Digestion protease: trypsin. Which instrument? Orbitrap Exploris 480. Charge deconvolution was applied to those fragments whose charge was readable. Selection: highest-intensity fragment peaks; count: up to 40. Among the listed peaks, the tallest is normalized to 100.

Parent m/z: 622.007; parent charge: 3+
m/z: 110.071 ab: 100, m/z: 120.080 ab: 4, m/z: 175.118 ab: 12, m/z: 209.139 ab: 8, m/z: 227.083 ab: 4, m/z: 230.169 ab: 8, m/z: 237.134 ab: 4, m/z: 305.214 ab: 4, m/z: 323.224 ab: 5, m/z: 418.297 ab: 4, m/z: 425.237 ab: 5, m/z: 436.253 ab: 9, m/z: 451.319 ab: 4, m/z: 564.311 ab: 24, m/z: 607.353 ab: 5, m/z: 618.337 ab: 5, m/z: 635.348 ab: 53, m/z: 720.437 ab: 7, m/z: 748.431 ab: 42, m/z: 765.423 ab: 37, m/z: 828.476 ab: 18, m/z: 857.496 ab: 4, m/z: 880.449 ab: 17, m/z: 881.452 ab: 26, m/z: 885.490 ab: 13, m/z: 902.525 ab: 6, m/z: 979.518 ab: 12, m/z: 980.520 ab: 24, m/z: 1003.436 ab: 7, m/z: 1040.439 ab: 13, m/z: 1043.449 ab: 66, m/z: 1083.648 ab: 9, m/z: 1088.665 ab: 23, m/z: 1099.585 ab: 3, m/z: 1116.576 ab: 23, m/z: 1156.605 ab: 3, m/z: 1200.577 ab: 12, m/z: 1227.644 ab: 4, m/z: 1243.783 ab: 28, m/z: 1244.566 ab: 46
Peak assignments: 175.12: y1 +R; 765.42: y7; 880.45: y8 +D; 979.52: y9 +V; 1116.58: y10 +H; 436.25: b1 +(+304.21)-M; 564.31: b2 +Q; 635.35: b3 +A; 748.43: b4 +I; 885.49: b5 +H; 1099.59: b7 +VD; 1156.61: b8 +G; 1227.64: b9 +A; 607.35: a3; 720.44: a4; 857.50: a5; 209.14: int. HV-28; 237.13: int. HV; 110.07: H immonium; 120.08: F immonium; 305.21: intact tag
Proposed sequence: (+304.21)-MQAIHVDGAFLTTR - 99%
Theoretical neutral mass: 1862.9997 Da | Share of listed intensity explained: 56% | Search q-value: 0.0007 | Order taken from the database: F10-T13